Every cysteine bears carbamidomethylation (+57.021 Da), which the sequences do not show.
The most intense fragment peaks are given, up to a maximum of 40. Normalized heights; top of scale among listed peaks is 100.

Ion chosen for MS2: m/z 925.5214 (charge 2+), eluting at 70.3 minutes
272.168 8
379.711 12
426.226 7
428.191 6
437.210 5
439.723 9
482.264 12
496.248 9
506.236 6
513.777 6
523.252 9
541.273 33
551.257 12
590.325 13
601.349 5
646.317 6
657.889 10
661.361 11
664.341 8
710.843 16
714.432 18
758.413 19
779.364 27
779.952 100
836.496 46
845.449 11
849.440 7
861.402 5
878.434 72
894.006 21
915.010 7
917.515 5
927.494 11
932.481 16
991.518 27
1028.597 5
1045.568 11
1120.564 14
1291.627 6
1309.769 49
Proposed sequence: AQNNLPLAIELVNEALK
Estimated confidence: 0.60
Marked peaks:
1028.60	y9
1309.77	y12
428.19	b4
541.27	b5
523.25	b5-H2O
917.52	b9-H2O

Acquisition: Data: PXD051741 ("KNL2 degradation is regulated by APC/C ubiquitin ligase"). Species sampled: Arabidopsis thaliana. Recorded for this sample: extract: IgG bead affinity purification, in-gel tryptic digest. Proteolysis: trypsin. Which instrument? maXis.